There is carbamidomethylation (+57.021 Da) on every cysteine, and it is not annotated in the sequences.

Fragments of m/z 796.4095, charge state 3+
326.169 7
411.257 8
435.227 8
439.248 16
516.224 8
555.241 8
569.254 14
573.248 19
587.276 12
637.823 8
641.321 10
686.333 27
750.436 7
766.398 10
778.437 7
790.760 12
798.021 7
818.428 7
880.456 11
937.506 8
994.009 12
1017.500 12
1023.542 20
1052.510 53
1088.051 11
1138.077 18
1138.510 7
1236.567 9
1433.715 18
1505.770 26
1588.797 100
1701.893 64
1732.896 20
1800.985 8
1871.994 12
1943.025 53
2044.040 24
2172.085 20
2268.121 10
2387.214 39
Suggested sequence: ITEGDAVIGVASSGLHSN[+0.9840]GFSLVR (confidence 0.40)
Measured neutral mass: 2386.207 Da
Labelled peaks:
mz,ion
326.169,b3-H2O
516.224,b5
569.254,b6-H2O
587.276,b6
637.823,y12²⁺
686.333,b7
766.398,y15²⁺
880.456,y8
937.506,b10-H2O
994.009,y20²⁺
1017.500,y9
1588.797,y16
1701.893,y17
1800.985,y18
1871.994,y19
2044.040,y21
2387.214,precursor

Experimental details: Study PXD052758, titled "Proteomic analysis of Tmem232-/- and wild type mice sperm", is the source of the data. The material is from Mus musculus. Sample details: material: sperm from caudal epididymis; time: 8 weeks old; multiplexed genotypes: Tmem232 knockout and wild type. Digestion: trypsin. Instrument of acquisition: timsTOF Pro. Where isotope peaks gave a fragment's charge, it was converted to its singly charged m/z.